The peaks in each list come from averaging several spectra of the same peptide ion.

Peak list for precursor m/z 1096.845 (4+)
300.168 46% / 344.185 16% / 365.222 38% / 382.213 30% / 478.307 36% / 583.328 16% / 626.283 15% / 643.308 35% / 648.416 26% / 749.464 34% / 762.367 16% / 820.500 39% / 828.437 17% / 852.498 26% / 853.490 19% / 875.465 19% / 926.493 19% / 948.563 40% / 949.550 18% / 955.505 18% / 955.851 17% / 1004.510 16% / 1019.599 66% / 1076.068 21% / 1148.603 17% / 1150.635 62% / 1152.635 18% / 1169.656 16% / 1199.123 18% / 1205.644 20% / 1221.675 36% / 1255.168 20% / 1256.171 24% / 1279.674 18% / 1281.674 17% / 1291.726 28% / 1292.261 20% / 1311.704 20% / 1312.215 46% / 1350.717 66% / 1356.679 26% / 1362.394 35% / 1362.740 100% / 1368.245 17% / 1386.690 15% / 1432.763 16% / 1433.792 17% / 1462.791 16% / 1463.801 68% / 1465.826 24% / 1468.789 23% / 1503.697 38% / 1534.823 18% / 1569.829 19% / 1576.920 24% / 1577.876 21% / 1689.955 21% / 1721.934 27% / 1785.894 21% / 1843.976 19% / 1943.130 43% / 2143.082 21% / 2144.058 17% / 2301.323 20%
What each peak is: 365.22 (y3); 478.31 (y4); 648.42 (y6); 749.46 (y7); 820.50 (y8); 948.56 (y9); 1019.60 (y10); 1150.64 (y11); 1221.68 (y12); 1350.72 (y13); 1463.80 (y14); 1576.92 (y15); 1689.96 (y16); 1943.13 (y19); 1291.73 (y25 2+); 1433.79 (y27 2+); 1721.93 (y32 2+); 1362.74 (y38 3+); 828.44 (b15 2+); 1785.89 (b16-NH3)
Top candidate: AVKN[Deamidated]VSVNEPFFQGHFPGKPIFPGVLILEAMAQATGILAFK
Assignment confidence: low, 50%
Not ruled out: AVKNVSVN[Deamidated]EPFFQGHFPGKPIFPGVLILEAMAQATGILAFK (low, 40%)
Positional isomers that this scan does not fully resolve.

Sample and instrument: This sample is of Escherichia coli origin. Fragmentation was carried out by HCD.